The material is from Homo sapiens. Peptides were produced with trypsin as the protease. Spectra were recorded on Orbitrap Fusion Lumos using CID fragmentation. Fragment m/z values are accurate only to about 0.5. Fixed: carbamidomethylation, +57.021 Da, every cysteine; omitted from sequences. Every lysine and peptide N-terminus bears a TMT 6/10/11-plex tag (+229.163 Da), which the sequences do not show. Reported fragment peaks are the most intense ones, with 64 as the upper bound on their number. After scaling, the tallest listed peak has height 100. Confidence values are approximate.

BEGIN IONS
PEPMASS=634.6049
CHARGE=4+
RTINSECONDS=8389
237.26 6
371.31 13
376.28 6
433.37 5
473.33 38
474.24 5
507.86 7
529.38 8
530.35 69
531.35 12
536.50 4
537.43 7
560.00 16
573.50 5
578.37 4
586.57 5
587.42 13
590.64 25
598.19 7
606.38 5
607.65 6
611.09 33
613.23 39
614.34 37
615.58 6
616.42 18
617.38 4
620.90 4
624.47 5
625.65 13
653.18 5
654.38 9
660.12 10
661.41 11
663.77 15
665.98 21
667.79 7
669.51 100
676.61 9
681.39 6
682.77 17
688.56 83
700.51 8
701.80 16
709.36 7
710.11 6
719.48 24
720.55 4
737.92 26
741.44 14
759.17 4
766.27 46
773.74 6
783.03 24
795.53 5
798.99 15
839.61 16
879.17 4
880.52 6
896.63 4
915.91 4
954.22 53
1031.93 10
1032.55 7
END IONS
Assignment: KEDELWASFLNDVGPK
Estimated probability: 0.99
Modifications: only the fixed ones
Explained intensity: 39%
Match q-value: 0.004
Protein: Craniofacial development protein 1 (CFDP1, Q9UEE9)
Taxon: Homo sapiens
Order taken from the database: E2-L5, W6-A7
Assigned peaks: y2++ 237.26, y1 376.28, y2 473.33, y2 isotope 474.24, y3 530.35, y3 isotope 531.35, b5++ 537.43, y8++ 560.00, b1 587.42, b7++ 665.98, a2 688.56, b8-H2O++ 700.51, b8++ 709.36, b9++ 783.03, b10++ 839.61, b11++ 896.63, b12++ 954.22, b14++ 1031.93